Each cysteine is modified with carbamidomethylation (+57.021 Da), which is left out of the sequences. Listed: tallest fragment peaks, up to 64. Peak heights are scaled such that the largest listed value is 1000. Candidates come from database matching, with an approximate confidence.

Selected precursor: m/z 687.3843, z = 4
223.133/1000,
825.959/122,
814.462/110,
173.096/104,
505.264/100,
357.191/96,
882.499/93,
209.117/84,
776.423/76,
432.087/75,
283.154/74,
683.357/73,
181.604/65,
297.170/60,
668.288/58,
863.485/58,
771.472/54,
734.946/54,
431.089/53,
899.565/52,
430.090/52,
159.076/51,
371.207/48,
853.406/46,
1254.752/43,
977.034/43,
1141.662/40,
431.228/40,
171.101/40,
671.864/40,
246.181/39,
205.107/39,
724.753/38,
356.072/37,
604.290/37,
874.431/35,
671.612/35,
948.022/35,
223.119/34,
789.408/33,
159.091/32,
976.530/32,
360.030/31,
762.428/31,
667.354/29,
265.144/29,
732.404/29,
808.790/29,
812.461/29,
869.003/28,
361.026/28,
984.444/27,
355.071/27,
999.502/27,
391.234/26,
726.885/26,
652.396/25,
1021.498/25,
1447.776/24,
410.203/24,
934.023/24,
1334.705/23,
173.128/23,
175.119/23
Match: SAFGNVNRWFVTILNQKQVQAVVK
Confidence: 0.90
Monoisotopic mass: 2745.5079 Da
Cleavages seen: 9 of 23
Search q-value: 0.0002
From protein: Elongation factor 1-gamma (eEF1gamma, Q9NJH0)
Protein positions: 178-201
Observed mass: 2745.508 Da
Labelled peaks: 159.076 -> b2, 159.091 -> W immonium, 173.128 -> y3++, 246.181 -> y2, 734.946 -> y13++, 771.472 -> y7, 814.462 -> y21+++, 863.485 -> y22+++, 899.565 -> y8, 1141.662 -> y10, 1254.752 -> y11

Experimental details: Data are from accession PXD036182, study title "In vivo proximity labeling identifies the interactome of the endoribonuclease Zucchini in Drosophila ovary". Source organism: Drosophila melanogaster. Ovaries lysed in SDS, acetone precipitated, urea denatured, reduced, alkylated, trypsin digested; biotinylated peptides enriched on streptavidin beads and eluted with acetonitrile/TFA; label-free LC-MS/MS on Orbitrap Eclipse. The sample: material: ovary; extract: streptavidin-enriched biotinylated peptides. Cleavage enzyme: trypsin. The measurements used Orbitrap Eclipse as the mass spectrometer and HCD for fragmentation.